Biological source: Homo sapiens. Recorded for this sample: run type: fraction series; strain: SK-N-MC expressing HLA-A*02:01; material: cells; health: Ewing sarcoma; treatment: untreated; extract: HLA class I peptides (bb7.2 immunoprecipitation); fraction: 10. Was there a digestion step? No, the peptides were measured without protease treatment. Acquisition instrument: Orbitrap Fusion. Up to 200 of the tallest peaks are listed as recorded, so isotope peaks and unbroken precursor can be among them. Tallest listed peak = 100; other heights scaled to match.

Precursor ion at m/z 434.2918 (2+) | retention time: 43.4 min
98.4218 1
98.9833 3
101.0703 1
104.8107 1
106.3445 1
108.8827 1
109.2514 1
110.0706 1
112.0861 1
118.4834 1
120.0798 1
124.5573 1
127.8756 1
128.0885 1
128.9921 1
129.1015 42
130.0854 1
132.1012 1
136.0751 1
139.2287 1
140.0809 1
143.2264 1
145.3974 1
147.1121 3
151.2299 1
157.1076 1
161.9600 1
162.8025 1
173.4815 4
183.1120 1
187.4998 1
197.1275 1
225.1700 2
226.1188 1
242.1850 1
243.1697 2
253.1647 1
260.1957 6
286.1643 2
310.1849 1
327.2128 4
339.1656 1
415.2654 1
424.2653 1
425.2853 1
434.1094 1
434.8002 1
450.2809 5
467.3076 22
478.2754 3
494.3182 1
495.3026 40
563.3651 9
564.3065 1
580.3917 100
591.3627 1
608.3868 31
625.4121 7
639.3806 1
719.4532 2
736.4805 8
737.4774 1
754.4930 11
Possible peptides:
1. RLGPALKI, probability 90%
PTMs: none; Monoisotopic mass: 866.5702 Da; Precursor mass error: -1.3 ppm; Bonds covered: 5 of 7; From protein: Sterile alpha motif domain-containing protein 1 (SAMD1, Q6SPF0); Residues: 508-515
Peak labels:
- 112.0861: immonium R-NH3
- 132.1012: y1+
- 226.1188: internal GPA
- 242.1850: y2-H2O+
- 243.1697: y2-NH3+
- 253.1647: b2-NH3+
- 260.1957: y2+
- 310.1849: b3-NH3+
- 327.2128: b3+
- 424.2653: b4+
- 425.2853: p-H2O++
- 467.3076: a5+
- 478.2754: b5-NH3+
- 495.3026: b5+
- 580.3917: a6+
- 591.3627: b6-NH3+
- 608.3868: b6+
- 719.4532: b7-NH3+
- 736.4805: b7+
- 737.4774: b7+ M+1